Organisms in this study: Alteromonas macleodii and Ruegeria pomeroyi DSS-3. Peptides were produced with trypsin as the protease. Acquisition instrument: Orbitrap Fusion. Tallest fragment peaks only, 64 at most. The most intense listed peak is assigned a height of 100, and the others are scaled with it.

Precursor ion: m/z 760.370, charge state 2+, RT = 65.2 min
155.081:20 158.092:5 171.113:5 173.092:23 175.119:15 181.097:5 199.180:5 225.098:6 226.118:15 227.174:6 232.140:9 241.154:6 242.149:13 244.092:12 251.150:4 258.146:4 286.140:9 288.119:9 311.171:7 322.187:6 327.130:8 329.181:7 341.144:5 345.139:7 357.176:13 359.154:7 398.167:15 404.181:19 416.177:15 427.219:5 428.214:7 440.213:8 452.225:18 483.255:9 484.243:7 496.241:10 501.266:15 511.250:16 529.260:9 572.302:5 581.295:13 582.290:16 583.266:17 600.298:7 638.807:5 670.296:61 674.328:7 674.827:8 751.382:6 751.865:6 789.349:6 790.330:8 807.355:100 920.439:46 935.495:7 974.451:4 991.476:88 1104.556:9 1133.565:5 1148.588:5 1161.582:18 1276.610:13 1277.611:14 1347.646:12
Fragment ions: 155.081 [b_2-H2O] | 158.092 [y_1-NH3] | 171.113 [internal-GI] | 173.092 [b_2] | 175.119 [y_1] | 225.098 [internal-HS] | 226.118 [b_3-H2O] | 232.140 [y_2] | 242.149 [internal-GIA] | 244.092 [internal-ADG] | 251.150 [internal-IH] | 286.140 [internal-DGI] | 288.119 [internal-TAD] | 322.187 [internal-AIH] | 341.144 [b_4-H2O] | 345.139 [internal-TADG] | 357.176 [internal-ADGI] | 359.154 [b_4] | 398.167 [b_5-H2O] | 404.181 [y_7(2+)] | 416.177 [b_5] | 452.225 [y_4] | 496.241 [y_9(2+)] | 501.266 [a_6] | 511.250 [b_6-H2O] | 529.260 [b_6] | 572.302 [a_7] | 581.295 [y_11(2+)] | 582.290 [b_7-H2O] | 583.266 [y_5] | 600.298 [b_7] | 638.807 [y_12(2+)] | 670.296 [y_6] | 674.328 [y_13(2+)] | 674.827 [y_13(2+)+i] | 789.349 [y_7-H2O] | 790.330 [y_7-NH3] | 807.355 [y_7] | 920.439 [y_8] | 974.451 [y_9-NH3] | 991.476 [y_9] | 1104.556 [y_10] | 1161.582 [y_11] | 1276.610 [y_12] | 1277.611 [y_12+i] | 1347.646 [y_13]
What it could be:
1. ATADGIAIHSMGYGR (prob. 99%)
Modifications: none | Bonds covered: 12 of 14 | Protein: Branched-chain amino acid ABC transporter, periplasmic branched-chain amino acid binding protein, putative (SPO3291, Q5LNC1) | Location: 109-123